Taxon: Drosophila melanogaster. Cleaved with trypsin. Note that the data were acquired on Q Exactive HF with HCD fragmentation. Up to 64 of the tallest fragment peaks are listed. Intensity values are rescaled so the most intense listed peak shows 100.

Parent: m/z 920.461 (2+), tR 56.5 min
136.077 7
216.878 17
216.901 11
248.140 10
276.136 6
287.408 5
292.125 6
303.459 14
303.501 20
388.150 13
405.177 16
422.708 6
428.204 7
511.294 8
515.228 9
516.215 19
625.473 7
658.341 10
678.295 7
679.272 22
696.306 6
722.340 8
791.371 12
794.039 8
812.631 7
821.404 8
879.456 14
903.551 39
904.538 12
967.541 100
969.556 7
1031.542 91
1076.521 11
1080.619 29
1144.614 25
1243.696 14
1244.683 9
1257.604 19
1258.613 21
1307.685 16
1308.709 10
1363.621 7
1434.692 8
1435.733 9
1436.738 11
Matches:
1) QFEQYLPLVM[Oxidation]GPVM[Oxidation]R | 0.99
Modifications: oxidation on M10 and oxidation on M14
Chemical formula: C83H130N20O23S2
Calculated monoisotopic mass: 1838.9059 Da
Share of listed intensity explained: 58%
Protein match: FI07923p (Karybeta3, Q9VN44)
Residues: 619-633
Observed mass: 1838.907 Da
Marked peaks: immonium Y (136.077), a2 (248.140), b2 (276.136), b3-NH3 (388.150), b3 (405.177), b4-H2O (515.228), b4-NH3 (516.215), y6-CH4SO (658.341), b5-H2O (678.295), b5-NH3 (679.272), b5 (696.306), y6 (722.340), b6-H2O (791.371), y7 (821.404), y9-CH4SO (967.541), y9 (1031.542), y10 (1144.614), y11-CH4SO (1243.696), y11 (1307.685), y12 (1435.733), y12+i (1436.738)